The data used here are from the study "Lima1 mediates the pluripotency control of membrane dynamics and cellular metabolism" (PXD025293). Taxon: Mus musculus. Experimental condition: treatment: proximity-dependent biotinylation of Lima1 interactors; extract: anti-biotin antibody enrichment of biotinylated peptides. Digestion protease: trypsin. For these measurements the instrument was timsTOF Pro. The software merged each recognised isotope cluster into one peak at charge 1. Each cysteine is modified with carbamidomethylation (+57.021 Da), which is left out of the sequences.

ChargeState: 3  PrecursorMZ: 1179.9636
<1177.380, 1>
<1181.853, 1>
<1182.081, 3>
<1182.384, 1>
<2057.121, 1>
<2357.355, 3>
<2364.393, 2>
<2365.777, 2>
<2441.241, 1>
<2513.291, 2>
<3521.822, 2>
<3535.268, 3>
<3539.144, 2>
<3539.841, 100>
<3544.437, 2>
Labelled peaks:
m/z 2513.291: y23
Proposed sequence: LQLVCNALLAQEEPLPLAFYVHDAEIVSSLGK
Assignment confidence: 60%
Neutral mass: 3536.869 Da